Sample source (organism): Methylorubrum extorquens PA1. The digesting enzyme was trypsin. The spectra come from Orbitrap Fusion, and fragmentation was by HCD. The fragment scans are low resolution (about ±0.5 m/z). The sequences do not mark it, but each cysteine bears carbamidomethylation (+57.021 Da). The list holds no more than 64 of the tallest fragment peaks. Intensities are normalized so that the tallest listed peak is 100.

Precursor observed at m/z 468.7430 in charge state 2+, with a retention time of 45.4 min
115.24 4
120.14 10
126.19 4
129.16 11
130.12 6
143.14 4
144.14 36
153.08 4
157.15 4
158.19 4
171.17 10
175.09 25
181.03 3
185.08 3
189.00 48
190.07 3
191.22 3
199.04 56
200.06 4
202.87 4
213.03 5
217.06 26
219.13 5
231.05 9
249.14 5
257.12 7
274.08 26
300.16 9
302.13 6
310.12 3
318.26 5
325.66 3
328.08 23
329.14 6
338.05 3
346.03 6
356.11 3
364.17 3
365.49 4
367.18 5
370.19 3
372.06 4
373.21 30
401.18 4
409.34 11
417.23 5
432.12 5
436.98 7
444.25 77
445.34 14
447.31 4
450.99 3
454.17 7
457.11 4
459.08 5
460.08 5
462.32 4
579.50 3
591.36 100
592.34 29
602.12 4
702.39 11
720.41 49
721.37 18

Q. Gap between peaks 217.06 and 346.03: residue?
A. The peaks are 128.97 apart, matching glutamate (E) with residue mass 129.04.

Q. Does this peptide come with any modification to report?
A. None to report.

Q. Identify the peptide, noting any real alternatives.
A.
#1 DTEFAVVR [confident]

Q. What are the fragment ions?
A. 120.14: imm F, 175.09: y1, 189.00: a2, 199.04: b2-H2O, 217.06: b2, 257.12: y2-NH3, 274.08: y2, 328.08: b3-H2O, 346.03: b3, 373.21: y3, 444.25: y4, 445.34: y4 iso1, 591.36: y5, 592.34: y5 iso1, 702.39: y6-H2O, 720.41: y6, 721.37: y6 iso1

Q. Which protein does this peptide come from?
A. Porin (BK022_18035, A0A1S1P3A5), residues 279 to 286; the same sequence is also encoded elsewhere (other genes: 3).

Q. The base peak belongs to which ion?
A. m/z 591.36: y5, the last 5 residues (FAVVR), charge 1+.

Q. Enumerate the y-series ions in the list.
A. y1, y2, y3, y4, y5 and y6.

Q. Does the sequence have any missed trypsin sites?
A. No missed cleavages.